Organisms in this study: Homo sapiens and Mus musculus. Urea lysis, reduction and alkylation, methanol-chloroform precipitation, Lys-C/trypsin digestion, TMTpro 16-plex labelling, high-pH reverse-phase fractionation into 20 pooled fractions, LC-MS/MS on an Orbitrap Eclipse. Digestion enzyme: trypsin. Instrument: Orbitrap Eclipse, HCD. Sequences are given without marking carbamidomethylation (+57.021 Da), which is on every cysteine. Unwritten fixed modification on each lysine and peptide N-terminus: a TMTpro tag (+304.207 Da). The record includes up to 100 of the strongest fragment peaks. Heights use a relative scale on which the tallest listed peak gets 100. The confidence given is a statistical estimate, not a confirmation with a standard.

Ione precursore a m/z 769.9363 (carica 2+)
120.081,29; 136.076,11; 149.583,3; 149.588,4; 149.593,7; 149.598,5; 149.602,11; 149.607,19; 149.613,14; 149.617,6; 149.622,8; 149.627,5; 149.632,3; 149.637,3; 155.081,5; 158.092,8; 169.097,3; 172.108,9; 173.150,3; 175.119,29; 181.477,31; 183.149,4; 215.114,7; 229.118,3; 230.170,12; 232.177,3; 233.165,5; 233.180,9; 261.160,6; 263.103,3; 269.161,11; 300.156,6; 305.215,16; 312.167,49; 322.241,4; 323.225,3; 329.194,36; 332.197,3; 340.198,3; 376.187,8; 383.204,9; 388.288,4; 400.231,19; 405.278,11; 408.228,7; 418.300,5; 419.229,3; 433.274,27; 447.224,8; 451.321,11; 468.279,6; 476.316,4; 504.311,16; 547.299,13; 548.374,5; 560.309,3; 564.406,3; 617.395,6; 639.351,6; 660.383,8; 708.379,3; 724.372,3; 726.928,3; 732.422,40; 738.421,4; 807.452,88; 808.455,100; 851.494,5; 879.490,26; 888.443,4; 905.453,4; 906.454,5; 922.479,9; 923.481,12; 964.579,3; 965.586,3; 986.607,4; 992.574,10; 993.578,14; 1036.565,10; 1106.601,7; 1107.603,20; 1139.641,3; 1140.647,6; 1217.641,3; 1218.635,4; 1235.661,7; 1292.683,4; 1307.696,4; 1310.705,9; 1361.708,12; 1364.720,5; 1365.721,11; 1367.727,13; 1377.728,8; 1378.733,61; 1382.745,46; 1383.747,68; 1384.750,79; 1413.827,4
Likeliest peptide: QALDFIFAPGR - secure, 99%
Modifications: only the fixed ones; Chemical formula: C66[13C]7H112N16[15N]2O18; Calculated monoisotopic mass: 1537.8578 Da; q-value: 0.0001; Measured neutral mass: 1537.858 Da
Fragment ions: 807.452 [y7], 312.167 [y3-NH3], 732.422 [b4], 329.194 [y3], 120.081 [immonium F], 175.119 [y1], 433.274 [b1], 879.490 [b5], 400.231 [y4], 305.215 [whole tag], 504.311 [b2], 547.299 [y5], 405.278 [a1], 992.574 [b6], 383.204 [y4-NH3], 922.479 [y8], 447.224 [int ALDF], 376.187 [int LDF], 660.383 [y6], 158.092 [y1-NH3], 1106.601 [y10], 215.114 [y2-NH3], 408.228 [int FIF], 617.395 [b3], 300.156 [int ALD], 851.494 [a5], 905.453 [y8-NH3], 476.316 [a2], 1139.641 [b7], 965.586 [a6 isotope], 964.579 [a6], 332.197 [int IFA]